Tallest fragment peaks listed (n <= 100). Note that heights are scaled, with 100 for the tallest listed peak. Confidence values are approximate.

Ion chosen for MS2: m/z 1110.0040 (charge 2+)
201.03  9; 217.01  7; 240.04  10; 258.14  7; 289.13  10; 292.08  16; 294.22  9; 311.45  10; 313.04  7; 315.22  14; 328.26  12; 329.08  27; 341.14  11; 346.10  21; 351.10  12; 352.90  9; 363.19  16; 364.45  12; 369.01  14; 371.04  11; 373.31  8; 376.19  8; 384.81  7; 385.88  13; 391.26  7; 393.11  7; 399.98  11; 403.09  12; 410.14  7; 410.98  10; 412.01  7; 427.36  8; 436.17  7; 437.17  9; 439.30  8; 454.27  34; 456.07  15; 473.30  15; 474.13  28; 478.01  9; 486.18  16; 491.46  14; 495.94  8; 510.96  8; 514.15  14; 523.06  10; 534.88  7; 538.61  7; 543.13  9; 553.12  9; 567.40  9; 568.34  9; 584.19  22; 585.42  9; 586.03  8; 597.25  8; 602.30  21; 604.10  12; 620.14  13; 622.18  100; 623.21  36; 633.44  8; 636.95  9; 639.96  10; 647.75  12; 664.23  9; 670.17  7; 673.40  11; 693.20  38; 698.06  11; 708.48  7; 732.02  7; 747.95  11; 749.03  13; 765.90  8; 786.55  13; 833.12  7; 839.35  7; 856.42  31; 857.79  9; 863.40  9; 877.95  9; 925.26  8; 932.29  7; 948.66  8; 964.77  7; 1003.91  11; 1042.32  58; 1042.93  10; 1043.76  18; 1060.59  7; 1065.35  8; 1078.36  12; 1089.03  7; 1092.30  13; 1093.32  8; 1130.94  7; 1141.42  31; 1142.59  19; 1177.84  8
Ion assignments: 294.22: y2 +FK, 454.27: y3 +C[+57.0215], 622.18: y5 +PA, 693.20: y6 +A, 856.42: y7 +Y, 1042.32: y9 +GE, 1141.42: y10 +V, 201.03: b2 +EA, 620.14: b5 +YQQ, 1078.36: b9, 436.17: y3-H2O, 839.35: y7-NH3, 346.10: b3-H2O, 474.13: b4-H2O, 623.21: y5 isotope, 1142.59: y10 isotope
Proposed peptides:
1. EAYQQC[+57.0215]GQIVGEYAPAC[+57.0215]FK | 99%
Calculated mass: 2217.9823 Da; Mass error: +5.0 ppm; Intensity explained: 34%; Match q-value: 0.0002; Residues whose order the peaks leave open: E1-A2, Y3-Q5, C6-I9, G11-E12, P15-A16, F18-K19

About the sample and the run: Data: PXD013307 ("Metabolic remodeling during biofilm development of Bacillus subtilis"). The sample was prepared from Bacillus subtilis subsp. subtilis NCIB 3610 = ATCC 6051 = DSM 10. The sample: strain: NCIB 3610; material: pellicle biofilm cells; time: 32 h. Protease for the digest: trypsin. Fragmentation by HCD. MS2 resolution: low (0.5 m/z tolerance).